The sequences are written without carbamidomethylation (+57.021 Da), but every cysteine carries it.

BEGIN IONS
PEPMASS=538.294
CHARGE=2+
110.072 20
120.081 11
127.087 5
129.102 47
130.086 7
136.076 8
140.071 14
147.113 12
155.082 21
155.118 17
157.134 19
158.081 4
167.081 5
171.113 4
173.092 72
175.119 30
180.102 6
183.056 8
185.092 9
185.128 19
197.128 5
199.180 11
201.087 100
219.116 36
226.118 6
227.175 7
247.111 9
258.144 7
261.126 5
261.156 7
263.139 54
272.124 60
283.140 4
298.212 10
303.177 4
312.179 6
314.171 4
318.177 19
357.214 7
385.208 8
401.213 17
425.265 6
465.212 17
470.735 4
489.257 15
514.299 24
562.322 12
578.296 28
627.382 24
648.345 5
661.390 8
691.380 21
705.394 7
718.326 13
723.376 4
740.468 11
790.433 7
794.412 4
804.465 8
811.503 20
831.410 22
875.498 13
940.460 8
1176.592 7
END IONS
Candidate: AEALILM[Oxidation]GNK (0.99)
Modified residues: oxidation on M7
Chemical formula: C46H82N12O15S
Bond coverage: 8 of 9
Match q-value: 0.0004
Neutral mass: 1074.573 Da
Residues the ladder does not order: A1-E2
Interpreted peaks:
147.113	y1 +K
261.156	y2 +N
318.177	y3 +G
465.212	y4 +M[Oxidation]
578.296	y5 +L
691.380	y6 +I
804.465	y7 +L
875.498	y8 +A
201.087	b2 +AE
272.124	b3 +A
385.208	b4 +L
129.102	y1-H2O
130.086	y1-NH3
401.213	y4-CH4SO
514.299	y5-CH4SO
627.382	y6-CH4SO
740.468	y7-CH4SO
811.503	y8-CH4SO
173.092	a2
357.214	a4
298.212	int ALI
314.171	int EAL

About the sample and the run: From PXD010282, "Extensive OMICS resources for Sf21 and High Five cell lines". Species listed for the study: Spodoptera frugiperda and Trichoplusia ni. Sample conditions: strain: Sf21; material: cells; extract: tryptic peptides, high pH reversed-phase prefractionated; method: MaxQuant Andromeda peak list, HCD FTMS. Enzyme used for proteolysis: trypsin. Fragment peaks have been charge-reduced to 1+ wherever their charge could be determined.